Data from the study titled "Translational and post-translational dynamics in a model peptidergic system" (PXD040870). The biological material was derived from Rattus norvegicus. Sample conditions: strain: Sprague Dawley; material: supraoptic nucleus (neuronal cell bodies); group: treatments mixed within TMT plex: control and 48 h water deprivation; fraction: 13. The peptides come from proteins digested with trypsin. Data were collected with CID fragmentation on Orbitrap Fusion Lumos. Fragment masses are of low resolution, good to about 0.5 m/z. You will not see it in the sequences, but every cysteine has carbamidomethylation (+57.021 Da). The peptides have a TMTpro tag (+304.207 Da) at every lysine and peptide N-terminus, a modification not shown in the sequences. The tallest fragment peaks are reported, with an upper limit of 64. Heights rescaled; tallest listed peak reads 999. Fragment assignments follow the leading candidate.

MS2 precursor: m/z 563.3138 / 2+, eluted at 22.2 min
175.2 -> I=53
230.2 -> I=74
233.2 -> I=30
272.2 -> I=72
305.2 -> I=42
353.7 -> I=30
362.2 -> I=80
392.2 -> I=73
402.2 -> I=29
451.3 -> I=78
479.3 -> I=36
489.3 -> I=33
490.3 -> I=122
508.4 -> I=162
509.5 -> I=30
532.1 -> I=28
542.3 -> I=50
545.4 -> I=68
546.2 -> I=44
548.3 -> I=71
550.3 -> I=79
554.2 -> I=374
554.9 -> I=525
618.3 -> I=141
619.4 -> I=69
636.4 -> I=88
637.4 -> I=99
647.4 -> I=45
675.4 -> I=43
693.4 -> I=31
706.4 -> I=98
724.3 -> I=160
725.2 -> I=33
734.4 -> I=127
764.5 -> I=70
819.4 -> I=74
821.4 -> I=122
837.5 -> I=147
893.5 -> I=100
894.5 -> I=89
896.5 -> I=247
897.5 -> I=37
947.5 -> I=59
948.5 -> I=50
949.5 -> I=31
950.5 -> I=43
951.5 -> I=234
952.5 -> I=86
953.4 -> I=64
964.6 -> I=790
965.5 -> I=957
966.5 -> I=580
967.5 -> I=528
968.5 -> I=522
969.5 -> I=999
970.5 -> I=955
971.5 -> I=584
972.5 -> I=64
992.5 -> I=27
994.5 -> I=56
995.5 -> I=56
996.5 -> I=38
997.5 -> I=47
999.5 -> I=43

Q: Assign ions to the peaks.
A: y(1) 175.2, y(3) 402.2, y(4) 489.3, y(6) 647.4, y(7) 734.4, b(1) 392.2, b(2) 479.3, b(3) 550.3, b(4) 637.4, b(5) 724.3, b(6) 837.5, b(7) 951.5, y(2)-NH3 272.2, b(5)-H2O 706.4, b(6)-H2O 819.4, a(2) 451.3, precursor-H2O 2+ 554.2, b(5) M+1 725.2, b(7) M+1 952.5

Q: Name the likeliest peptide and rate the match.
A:
1. SSASSLNR	99%